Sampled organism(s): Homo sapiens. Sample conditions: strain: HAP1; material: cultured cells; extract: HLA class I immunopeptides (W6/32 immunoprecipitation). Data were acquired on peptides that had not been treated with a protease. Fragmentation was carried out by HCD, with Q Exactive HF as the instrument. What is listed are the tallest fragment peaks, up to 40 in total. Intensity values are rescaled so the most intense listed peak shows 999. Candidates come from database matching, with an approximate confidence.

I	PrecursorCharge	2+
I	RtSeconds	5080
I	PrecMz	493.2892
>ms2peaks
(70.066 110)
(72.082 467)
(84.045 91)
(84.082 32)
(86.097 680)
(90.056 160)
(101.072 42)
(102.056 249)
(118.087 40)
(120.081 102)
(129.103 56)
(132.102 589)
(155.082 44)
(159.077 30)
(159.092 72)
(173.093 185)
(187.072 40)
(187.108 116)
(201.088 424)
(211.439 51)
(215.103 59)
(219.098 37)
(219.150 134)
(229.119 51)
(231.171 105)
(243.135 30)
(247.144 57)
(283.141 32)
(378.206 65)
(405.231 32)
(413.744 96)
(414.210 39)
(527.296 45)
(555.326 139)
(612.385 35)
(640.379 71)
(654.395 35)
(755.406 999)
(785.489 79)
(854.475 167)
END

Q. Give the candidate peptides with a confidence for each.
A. AEGRIIDVI (0.99)

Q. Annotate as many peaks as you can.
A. 72.082 immonium V, 84.045 immonium E-H2O, 86.097 immonium L/I, 102.056 immonium E, 132.102 y_1, 159.077 internal EG-CO, 173.093 a_2, 187.072 internal EG, 187.108 internal DV-CO, 201.088 b_2, 215.103 internal DV, 229.119 internal ID, 231.171 y_2, 378.206 b_7^2, 414.210 b_4, 527.296 b_5, 612.385 a_6, 640.379 b_6, 755.406 b_7, 785.489 y_7, 854.475 b_8

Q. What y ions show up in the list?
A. y1, y2 and y7.